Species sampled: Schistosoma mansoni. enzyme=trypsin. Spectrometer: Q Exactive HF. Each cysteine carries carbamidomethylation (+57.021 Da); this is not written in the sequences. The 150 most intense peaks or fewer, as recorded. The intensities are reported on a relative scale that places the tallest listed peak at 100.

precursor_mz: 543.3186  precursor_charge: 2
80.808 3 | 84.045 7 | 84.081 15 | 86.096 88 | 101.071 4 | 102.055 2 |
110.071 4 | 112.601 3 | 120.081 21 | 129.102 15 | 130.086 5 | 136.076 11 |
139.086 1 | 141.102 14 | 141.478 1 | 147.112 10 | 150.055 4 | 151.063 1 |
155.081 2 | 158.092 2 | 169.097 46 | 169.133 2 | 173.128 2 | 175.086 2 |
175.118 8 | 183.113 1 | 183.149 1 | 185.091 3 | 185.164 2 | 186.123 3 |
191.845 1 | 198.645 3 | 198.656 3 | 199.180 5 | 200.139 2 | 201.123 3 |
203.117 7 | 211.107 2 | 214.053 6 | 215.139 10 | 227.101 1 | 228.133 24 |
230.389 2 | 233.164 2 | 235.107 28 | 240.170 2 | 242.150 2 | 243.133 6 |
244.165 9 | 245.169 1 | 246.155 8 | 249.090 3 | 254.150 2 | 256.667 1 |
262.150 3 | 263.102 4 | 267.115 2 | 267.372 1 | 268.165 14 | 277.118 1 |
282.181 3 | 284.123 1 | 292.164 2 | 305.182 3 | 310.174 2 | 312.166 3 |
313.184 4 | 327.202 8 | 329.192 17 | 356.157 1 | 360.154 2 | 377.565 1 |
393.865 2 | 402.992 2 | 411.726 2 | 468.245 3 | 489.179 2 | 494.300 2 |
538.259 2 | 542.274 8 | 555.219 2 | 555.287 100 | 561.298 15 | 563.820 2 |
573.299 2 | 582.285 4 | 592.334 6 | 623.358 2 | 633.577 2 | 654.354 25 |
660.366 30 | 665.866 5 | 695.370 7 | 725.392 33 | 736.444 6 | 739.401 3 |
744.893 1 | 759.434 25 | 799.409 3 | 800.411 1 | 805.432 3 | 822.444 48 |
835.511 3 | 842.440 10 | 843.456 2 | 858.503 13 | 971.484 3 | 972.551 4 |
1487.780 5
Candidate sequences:
- INVVVGLESR: 99%
Elemental formula: C47H84N14O15 | Theoretical neutral mass: 1084.6241 Da | Mass error: -1.3 ppm | Cleavages seen: 7 of 9 | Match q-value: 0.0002 | Species: Schistosoma mansoni | Order not shown by the fragments: G6-E8
Marked peaks:
175.118,y1
262.150,y2
561.298,y5
660.366,y6
759.434,y7
858.503,y8
972.551,y9
228.133,b2
327.202,b3
158.092,y1-NH3
211.107,b2-NH3
310.174,b3-NH3
200.139,a2
313.184,internal NVV
84.045,imm E-H2O
86.096,imm L/I
102.055,imm E
Probable second peptide in the scan: DFPAVPEGPR (2+, m/z 542.77): b2 263.102, y3 329.192, b3 360.154, y5 555.287, y6 654.354, y7 725.392, y8 822.444